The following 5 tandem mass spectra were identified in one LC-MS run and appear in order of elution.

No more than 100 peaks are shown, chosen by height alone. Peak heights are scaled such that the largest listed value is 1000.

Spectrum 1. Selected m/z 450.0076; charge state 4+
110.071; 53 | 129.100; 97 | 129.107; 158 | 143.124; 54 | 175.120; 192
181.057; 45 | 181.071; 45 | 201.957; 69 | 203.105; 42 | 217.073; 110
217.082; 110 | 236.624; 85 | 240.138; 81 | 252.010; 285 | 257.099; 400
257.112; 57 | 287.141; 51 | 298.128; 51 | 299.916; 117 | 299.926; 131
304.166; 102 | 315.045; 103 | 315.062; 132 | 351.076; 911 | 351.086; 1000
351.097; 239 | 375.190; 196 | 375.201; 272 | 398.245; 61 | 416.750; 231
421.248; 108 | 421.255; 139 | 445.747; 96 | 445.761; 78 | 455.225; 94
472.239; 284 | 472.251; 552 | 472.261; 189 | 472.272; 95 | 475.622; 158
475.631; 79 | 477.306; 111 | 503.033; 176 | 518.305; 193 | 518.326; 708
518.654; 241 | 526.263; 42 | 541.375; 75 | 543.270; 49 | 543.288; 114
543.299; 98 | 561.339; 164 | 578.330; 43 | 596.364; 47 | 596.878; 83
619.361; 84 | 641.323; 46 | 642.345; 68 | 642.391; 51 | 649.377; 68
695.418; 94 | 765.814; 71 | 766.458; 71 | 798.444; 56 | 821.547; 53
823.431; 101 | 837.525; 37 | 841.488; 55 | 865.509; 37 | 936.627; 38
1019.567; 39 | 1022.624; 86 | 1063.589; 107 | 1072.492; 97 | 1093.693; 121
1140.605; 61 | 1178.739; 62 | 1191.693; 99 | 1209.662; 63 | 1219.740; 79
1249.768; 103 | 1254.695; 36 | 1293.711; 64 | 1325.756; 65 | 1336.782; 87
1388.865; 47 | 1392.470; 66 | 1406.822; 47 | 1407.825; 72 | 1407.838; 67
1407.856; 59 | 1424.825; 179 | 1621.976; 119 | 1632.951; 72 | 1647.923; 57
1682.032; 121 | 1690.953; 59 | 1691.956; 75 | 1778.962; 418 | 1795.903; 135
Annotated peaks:
m/z 175.120: y1+
m/z 217.082: a2+
m/z 304.166: y2+
m/z 375.201: y3+
m/z 421.248: y8++
m/z 445.747: precursor-NH3++++
m/z 455.225: y4-NH3+
m/z 472.251: y4+
m/z 475.622: y13+++
m/z 518.326: y14+++
m/z 526.263: y5-NH3+
m/z 543.270: b5+
m/z 543.288: y5+
m/z 561.339: y15+++
m/z 578.330: b10++
m/z 619.361: b11-NH3++
m/z 642.345: y6+
m/z 841.488: y8+
m/z 1325.756: b12+
m/z 1336.782: y12-NH3+
m/z 1406.822: y13-H2O+
m/z 1407.825: y13-NH3+
m/z 1424.825: y13+
Peptide call: DEKAVTRRAKVAPAER [98%]

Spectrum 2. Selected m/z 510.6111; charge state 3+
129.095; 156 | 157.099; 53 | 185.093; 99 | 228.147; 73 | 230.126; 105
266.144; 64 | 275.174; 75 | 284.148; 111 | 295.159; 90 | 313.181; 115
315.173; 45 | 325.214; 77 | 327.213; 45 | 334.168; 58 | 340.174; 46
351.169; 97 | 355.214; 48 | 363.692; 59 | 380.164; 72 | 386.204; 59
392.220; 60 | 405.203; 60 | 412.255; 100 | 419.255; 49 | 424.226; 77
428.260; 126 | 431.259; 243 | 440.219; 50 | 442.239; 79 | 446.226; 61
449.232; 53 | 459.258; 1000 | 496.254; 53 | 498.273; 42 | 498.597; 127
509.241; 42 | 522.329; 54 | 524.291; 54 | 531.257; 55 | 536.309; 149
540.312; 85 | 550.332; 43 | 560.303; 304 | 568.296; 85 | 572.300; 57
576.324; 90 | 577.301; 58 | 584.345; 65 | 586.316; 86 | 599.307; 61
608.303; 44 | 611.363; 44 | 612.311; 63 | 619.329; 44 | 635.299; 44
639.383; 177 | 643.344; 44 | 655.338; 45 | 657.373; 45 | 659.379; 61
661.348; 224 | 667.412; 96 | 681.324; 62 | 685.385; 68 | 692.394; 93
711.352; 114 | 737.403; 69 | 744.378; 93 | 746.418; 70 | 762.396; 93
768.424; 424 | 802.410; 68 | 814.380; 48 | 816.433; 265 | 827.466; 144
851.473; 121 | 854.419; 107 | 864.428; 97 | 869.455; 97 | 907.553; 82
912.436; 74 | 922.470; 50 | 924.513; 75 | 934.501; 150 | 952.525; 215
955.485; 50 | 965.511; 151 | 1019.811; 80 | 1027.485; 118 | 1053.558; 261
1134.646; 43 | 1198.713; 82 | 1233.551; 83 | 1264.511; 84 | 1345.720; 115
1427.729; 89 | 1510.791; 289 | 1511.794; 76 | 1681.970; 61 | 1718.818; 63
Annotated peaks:
m/z 157.099: a2+
m/z 185.093: b2+
m/z 275.174: y2+
m/z 412.255: b4+
m/z 446.226: y8++
m/z 459.258: y4+
m/z 540.312: b6+
m/z 560.303: y5+
m/z 619.329: b13-H2O++
m/z 639.383: b7+
m/z 643.344: y6-H2O+
m/z 661.348: y6+
m/z 744.378: y7-H2O+
m/z 762.396: y7+
m/z 768.424: b8+
m/z 851.473: b9-H2O+
m/z 869.455: b9+
m/z 952.525: b10-H2O+
m/z 1053.558: b11-H2O+
m/z 1345.720: y13+
Peptide call: SPVKAGVETTTPSKQ [98%]

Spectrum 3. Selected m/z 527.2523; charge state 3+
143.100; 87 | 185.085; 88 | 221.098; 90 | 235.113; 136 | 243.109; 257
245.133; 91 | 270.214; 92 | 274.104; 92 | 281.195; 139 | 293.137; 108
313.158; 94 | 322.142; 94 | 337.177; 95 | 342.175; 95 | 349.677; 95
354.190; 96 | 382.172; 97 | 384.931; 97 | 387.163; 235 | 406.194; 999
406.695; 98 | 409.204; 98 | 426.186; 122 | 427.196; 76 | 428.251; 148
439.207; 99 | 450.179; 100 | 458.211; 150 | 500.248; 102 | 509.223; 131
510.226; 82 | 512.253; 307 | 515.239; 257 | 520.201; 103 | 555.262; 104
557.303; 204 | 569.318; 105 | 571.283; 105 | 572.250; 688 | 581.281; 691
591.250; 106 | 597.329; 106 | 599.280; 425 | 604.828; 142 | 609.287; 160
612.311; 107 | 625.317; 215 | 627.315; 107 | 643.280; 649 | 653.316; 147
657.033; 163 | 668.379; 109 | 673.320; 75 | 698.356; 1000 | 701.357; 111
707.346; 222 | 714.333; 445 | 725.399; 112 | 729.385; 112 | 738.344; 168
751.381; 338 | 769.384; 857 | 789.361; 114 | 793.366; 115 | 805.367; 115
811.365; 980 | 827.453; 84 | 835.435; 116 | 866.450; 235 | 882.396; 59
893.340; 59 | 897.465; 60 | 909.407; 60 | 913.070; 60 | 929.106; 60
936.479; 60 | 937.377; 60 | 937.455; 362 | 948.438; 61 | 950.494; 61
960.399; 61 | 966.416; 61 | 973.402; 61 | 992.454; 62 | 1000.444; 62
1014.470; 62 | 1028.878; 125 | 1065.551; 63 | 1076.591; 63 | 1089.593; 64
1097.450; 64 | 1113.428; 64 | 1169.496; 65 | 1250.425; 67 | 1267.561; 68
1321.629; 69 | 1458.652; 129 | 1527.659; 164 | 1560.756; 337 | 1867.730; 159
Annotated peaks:
m/z 243.109: y2+
m/z 322.142: y7++
m/z 382.172: b5-H2O+
m/z 387.163: y4+
m/z 406.194: y9++
m/z 406.695: y9++ isotope
m/z 427.196: PGGSGA internal
m/z 571.283: a8+
m/z 572.250: y6+
m/z 599.280: b8+
m/z 643.280: y7+
m/z 698.356: b9+
m/z 751.381: b10-H2O+
m/z 769.384: b10+
m/z 793.366: y9-H2O+
m/z 811.365: y9+
m/z 866.450: b11+
m/z 882.396: y10+
m/z 1065.551: b14+
Peptide call: TPGGSGAAVAPAAGQGSHS [90%]

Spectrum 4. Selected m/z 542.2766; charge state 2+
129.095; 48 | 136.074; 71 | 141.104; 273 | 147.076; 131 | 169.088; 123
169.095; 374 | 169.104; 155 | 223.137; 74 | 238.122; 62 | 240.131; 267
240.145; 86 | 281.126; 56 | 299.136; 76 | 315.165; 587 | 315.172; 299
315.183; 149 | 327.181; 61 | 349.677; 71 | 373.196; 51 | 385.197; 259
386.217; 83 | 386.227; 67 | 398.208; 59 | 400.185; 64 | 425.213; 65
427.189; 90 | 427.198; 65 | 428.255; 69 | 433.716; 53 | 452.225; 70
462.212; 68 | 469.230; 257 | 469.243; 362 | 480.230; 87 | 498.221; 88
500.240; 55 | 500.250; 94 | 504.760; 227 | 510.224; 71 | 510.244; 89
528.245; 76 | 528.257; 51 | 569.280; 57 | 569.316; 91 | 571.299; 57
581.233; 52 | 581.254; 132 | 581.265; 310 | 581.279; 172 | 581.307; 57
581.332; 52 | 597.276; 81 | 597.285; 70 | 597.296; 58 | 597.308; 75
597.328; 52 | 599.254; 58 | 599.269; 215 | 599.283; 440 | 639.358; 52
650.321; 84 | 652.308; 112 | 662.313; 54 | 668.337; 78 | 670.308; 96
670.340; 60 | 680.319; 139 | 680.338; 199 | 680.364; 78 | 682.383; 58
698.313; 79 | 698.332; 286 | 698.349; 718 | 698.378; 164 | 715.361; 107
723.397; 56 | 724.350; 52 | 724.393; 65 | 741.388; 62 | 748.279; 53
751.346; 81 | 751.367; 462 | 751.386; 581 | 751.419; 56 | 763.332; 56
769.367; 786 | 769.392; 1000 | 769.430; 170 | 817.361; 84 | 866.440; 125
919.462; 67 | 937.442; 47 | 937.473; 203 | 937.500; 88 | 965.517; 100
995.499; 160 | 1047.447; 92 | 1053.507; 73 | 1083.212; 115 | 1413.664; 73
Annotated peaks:
m/z 147.076: y2+
m/z 238.122: b3-H2O+
m/z 299.136: PGGS internal
m/z 315.165: y4+
m/z 400.185: b5+
m/z 427.198: PGGSGA internal
m/z 500.250: a7+
m/z 510.224: b7-H2O+
m/z 528.245: b7+
m/z 581.265: b8-H2O+
m/z 599.283: b8+
m/z 680.338: b9-H2O+
m/z 698.349: b9+
m/z 741.388: a10+
m/z 751.367: b10-H2O+
m/z 769.392: b10+
m/z 866.440: b11+
m/z 919.462: b12-H2O+
m/z 937.473: b12+
Peptide call: TPGGSGAAVAPAAG [98%]

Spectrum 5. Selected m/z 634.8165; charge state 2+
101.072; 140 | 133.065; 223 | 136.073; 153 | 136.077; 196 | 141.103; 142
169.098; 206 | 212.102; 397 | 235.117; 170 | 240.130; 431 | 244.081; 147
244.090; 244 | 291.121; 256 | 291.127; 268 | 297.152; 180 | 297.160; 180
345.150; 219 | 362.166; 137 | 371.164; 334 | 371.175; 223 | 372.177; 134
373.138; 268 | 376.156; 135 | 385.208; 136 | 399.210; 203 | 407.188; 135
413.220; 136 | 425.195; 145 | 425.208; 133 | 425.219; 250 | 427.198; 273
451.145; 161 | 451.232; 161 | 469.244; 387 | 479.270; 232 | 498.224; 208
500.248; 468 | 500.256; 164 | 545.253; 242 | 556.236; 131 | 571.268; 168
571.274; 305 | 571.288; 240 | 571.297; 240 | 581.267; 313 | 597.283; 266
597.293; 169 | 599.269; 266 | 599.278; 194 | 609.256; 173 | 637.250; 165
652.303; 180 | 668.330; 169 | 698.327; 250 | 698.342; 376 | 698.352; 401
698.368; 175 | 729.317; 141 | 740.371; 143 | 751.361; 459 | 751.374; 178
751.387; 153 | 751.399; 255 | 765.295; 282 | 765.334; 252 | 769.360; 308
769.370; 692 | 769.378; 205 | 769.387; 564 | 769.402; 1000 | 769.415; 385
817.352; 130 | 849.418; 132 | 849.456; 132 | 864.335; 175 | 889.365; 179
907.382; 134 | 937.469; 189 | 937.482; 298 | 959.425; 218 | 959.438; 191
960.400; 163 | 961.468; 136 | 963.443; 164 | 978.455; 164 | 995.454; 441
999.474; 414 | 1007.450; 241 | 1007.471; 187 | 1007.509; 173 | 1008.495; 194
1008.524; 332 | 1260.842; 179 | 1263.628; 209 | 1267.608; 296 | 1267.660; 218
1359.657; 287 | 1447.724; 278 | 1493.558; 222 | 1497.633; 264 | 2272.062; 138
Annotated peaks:
m/z 101.072: immonium Q
m/z 244.090: y3-NH3+
m/z 500.248: y6+
m/z 571.288: y7+
m/z 581.267: b8-H2O+
m/z 599.278: b8+
m/z 698.342: b9+
m/z 751.374: b10-H2O+
m/z 769.387: b10+
m/z 937.469: b12+
m/z 1008.524: b13+
Peptide call: TPGGSGAAVAPAAGQG [90%]

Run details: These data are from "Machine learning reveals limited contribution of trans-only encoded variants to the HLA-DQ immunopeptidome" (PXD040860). Species sampled: Homo sapiens. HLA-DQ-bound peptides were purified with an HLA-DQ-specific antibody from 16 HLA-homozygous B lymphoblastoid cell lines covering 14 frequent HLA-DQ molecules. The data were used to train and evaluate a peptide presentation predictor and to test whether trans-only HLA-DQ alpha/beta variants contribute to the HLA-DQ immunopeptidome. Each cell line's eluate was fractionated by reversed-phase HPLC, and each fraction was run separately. Sample details: run type: fraction series; strain: IHW09043; material: HLA-homozygous B lymphoblastoid cells; medium: RPMI with 15% fetal bovine serum and sodium pyruvate; extract: HLA-DQ-bound peptides (SPVL3 antibody affinity eluate); fraction: RP-HPLC fraction 14. Peptides analyzed as is, no protease digest. The instrument was TripleTOF 5600.